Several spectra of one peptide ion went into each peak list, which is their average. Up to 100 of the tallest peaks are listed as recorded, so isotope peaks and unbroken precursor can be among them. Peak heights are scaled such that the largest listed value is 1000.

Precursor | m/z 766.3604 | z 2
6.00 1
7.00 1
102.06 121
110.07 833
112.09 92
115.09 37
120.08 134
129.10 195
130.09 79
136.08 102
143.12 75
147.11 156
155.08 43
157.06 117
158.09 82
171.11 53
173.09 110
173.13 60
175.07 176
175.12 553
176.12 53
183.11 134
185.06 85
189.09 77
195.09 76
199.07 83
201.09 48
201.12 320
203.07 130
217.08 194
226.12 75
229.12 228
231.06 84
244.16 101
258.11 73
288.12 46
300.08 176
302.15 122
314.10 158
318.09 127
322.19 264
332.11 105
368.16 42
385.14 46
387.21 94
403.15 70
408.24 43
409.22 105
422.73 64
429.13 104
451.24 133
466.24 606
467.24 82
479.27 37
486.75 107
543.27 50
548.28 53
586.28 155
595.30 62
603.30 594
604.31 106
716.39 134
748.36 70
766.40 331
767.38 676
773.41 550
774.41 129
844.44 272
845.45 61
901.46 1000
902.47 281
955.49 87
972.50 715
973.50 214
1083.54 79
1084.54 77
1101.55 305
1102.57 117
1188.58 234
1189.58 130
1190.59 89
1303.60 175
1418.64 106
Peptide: LDN[+0.9840]SEAGAGLHGSFR [0.99]
PTMs: deamidation on N3
Matched intensity: 80%
Assigned peaks: y1 at 175.12 | y2 at 322.19 | y3 at 409.22 | y4 at 466.24 | y5 at 603.30 | y6 at 716.39 | y7 at 773.41 | y7++ at 387.21 | y8 at 844.44 | y8++ at 422.73 | y9 at 901.46 | y9++ at 451.24 | y10 at 972.50 | y10++ at 486.75 | y11 at 1101.55 | y12 at 1188.58 | y13 at 1303.60 | y14 at 1418.64 | b2 at 229.12 | y1-NH3 at 158.09 | y5-NH3 at 586.28 | y11-H2O at 1083.54 | a2 at 201.12 | internal GL-CO at 143.12 | internal GL at 171.11 | internal EA-CO at 173.09 | internal N[+0.9840]S-CO at 175.07 | internal N[+0.9840]S-H2O at 185.06 | internal SE-CO at 189.09 | internal HG at 195.09 | internal SE-H2O at 199.07 | internal EA at 201.09 | internal N[+0.9840]S at 203.07 | internal SE at 217.08 | internal DN[+0.9840] at 231.06 | internal EAG at 258.11 | internal SEA at 288.12 | internal DN[+0.9840]S-H2O at 300.08 | internal N[+0.9840]SE-H2O at 314.10 | internal DN[+0.9840]S at 318.09 | internal N[+0.9840]SE at 332.11 | internal N[+0.9840]SEA at 403.15 | imm(E) at 102.06 | imm(H) at 110.07 | imm(R-NH3) at 112.09 | imm(F) at 120.08 | y1 isotope at 176.12 | y4 isotope at 467.24 | y5 isotope at 604.31 | y7 isotope at 774.41 | y8 isotope at 845.45 | y9 isotope at 902.47 | y10 isotope at 973.50 | y11-H2O isotope at 1084.54 | y11 isotope at 1102.57 | y12 isotope at 1189.58 | y12 2nd isotope at 1190.59

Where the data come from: The biological source of the sample is Escherichia coli. Ions fragmented via HCD.